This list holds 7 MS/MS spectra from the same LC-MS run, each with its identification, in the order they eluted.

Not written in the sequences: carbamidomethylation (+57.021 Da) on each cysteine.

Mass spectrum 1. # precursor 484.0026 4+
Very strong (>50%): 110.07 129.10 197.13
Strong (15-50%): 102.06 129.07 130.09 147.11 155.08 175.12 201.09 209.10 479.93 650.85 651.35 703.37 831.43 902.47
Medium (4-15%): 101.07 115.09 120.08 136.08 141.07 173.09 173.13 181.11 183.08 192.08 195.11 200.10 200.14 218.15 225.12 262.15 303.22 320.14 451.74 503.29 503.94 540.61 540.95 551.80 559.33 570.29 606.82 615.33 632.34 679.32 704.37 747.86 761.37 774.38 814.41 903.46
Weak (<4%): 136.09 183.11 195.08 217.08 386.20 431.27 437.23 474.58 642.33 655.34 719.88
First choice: [Gln->pyro-Glu]-QLAEAHAQAKAQAEREAK
How sure: very high
Modifications: cyclisation to pyroglutamate on the N-terminus | Intensity explained: 67% | Taxon: Homo sapiens
Ions assigned: 101.07: imm. Q, 102.06: imm. E, 110.07: imm. H, 129.10: y1-H2O, 130.09: y1-NH3, 147.11: y1, 173.09: internal-AE-CO, 181.11: internal-AH-CO, 183.08: internal-AE-H2O, 197.13: a2, 200.10: internal-AQ, 200.14: y2-H2O, 201.09: internal-AE, 209.10: internal-AH, 218.15: y2, 225.12: b2, 451.74: y8^2, 479.93: y13^3, 503.29: y4, 570.29: y16^3, 606.82: b12-H2O^2, 615.33: y11^2, 632.34: y5, 642.33: b13-H2O^2, 650.85: y12^2, 703.37: y6, 814.41: y7-NH3, 831.43: y7, 902.47: y8

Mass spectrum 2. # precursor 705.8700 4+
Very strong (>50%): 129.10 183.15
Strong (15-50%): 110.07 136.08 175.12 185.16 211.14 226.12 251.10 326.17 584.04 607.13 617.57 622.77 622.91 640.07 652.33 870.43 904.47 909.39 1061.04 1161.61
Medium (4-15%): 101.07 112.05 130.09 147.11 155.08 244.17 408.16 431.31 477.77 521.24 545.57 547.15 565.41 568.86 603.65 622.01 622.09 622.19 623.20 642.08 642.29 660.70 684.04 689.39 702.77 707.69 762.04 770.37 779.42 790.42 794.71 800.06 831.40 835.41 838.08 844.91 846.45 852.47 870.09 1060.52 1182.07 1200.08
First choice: LVPLDYGEDDKNATKGTVNTEEKRK
How sure: high
Modifications: none | Intensity explained: 30% | Taxon: Homo sapiens
Ions assigned: 129.10: y1-H2O, 130.09: y1-NH3, 136.08: imm. Y, 147.11: y1, 185.16: a2, 431.31: y3, 689.39: y5, 779.42: y14-H2O^2, 800.06: y21^3, 852.47: y15^2, 870.09: y23^3, 904.47: y7, 1060.52: y19^2, 1161.61: y10

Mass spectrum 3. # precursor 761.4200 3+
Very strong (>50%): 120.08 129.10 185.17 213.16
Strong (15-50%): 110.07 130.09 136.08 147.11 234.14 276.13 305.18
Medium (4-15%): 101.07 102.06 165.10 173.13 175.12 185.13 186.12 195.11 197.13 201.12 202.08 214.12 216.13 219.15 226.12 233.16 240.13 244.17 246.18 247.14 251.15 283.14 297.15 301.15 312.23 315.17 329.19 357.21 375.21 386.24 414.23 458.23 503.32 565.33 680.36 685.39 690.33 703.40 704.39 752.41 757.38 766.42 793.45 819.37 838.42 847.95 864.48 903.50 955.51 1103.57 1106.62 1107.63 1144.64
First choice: IVVFQYSDGKLQTVAEKEVK selected as M+1
How sure: high
Modifications: none | Intensity explained: 52% | Taxon: Homo sapiens
Ions assigned: 101.07: imm. Q, 102.06: imm. E, 120.08: imm. F, 129.10: y1-H2O, 130.09: y1-NH3, 136.08: imm. Y, 147.11: y1, 185.17: a2, 213.16: b2, 246.18: y2, 301.15: internal-DGK, 312.23: b3, 357.21: y3-H2O, 414.23: internal-DGKL, 503.32: y4, 685.39: y6-H2O, 703.40: y6, 766.42: y14^2, 847.95: y15^2

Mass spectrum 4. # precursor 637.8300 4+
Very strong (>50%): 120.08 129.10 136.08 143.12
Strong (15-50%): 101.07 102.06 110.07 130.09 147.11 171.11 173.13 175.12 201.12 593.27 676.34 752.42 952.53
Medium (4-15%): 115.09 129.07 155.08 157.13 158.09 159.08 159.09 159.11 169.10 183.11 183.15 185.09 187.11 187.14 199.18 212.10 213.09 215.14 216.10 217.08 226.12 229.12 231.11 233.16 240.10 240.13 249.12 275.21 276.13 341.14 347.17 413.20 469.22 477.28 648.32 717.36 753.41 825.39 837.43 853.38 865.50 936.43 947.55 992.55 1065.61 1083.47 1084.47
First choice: AVTGYRDPYTEQTISLFQAMKK selected as M+1
How sure: high
Modifications: none | Intensity explained: 49% | Taxon: Homo sapiens
Ions assigned: 101.07: imm. Q, 102.06: imm. E, 120.08: imm. F, 129.10: y1-H2O, 130.09: y1-NH3, 136.08: imm. Y, 143.12: a2, 147.11: y1, 171.11: b2, 275.21: y2, 347.17: internal-FQA, 477.28: y4, 865.50: y7, 952.53: y8, 1065.61: y9

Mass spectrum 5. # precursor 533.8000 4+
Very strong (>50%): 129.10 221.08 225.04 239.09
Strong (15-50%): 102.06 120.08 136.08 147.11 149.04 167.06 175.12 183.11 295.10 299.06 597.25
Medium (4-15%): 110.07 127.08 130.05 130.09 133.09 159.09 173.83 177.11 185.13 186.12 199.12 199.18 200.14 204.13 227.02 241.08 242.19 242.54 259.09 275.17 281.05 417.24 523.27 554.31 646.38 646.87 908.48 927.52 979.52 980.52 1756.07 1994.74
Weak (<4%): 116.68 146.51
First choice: QVEEEILALKASFEKAAAGK
How sure: high
Modifications: none | Intensity explained: 32% | Taxon: Homo sapiens
Ions assigned: 102.06: imm. E, 120.08: imm. F, 129.10: y1-H2O, 130.09: y1-NH3, 147.11: y1, 186.12: y2-H2O, 200.14: a2, 204.13: y2, 275.17: y3, 417.24: y5, 554.31: y11^2, 597.25: b5-H2O, 646.38: y13^2, 908.48: y9, 979.52: y10, 980.52: y10 isotope

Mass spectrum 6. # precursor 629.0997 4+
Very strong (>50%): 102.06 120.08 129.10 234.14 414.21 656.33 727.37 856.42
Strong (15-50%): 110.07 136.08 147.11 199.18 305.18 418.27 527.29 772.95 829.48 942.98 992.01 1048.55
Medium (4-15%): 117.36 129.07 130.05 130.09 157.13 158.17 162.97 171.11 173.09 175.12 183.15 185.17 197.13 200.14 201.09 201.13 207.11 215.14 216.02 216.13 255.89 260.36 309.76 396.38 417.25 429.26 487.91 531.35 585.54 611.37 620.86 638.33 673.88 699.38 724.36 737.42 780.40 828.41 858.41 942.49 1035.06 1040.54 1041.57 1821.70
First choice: RQELEAELAKVRAEMEVLLASK
How sure: very high
Modifications: none | Intensity explained: 69% | Taxon: Homo sapiens
Ions assigned: 102.06: imm. E, 129.10: y1-H2O, 130.09: y1-NH3, 147.11: y1, 200.14: internal-AK, 201.09: internal-EA, 201.13: y4-NH3^2, 216.13: y2-H2O, 234.14: y2, 305.18: y3, 414.21: b3, 418.27: y4, 527.29: b4, 531.35: y5, 638.33: b5-H2O, 656.33: b5, 699.38: b18^3, 727.37: b6, 737.42: y13^2, 772.95: y14^2, 829.48: y15^2, 856.42: b7, 942.49: b16^2, 942.98: b16^2 isotope, 992.01: b17^2, 1040.54: b9, 1048.55: b18^2

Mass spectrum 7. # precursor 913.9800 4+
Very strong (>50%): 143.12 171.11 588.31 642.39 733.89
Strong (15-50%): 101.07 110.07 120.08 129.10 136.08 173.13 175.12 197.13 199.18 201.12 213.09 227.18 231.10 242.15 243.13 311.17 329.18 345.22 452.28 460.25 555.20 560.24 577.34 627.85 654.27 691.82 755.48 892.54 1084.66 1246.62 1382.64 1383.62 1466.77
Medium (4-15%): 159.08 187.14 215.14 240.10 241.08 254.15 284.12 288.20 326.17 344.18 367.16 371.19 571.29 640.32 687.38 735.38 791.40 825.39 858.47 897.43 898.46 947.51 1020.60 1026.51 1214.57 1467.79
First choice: GLASLEQLYLHFNQIETLDPDSFQHLPKLER selected as M+1
How sure: high
Modifications: none | Intensity explained: 58% | Taxon: Homo sapiens
Ions assigned: 101.07: imm. Q, 110.07: imm. H, 120.08: imm. F, 136.08: imm. Y, 143.12: a2, 159.08: internal-AS, 171.11: b2, 173.13: internal-SL-CO, 175.12: y1, 187.14: internal-TL-CO, 197.13: internal-TL-H2O, 201.12: internal-SL, 213.09: internal-DP, 215.14: internal-TL, 231.10: internal-ET, 242.15: b3, 243.13: internal-LE, 311.17: b4-H2O, 326.17: internal-LDP, 329.18: b4, 344.18: internal-IET, 371.19: internal-LEQ, 627.85: y10^2, 642.39: y5, 733.89: y12^2, 735.38: b13-NH3^2, 755.48: y6, 791.40: y13^2, 892.54: y7, 898.46: y15^2, 1020.60: y8, 1466.77: y12

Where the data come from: The material is from Homo sapiens. Proteins were proteolysed with trypsin. The method of fragmentation was HCD.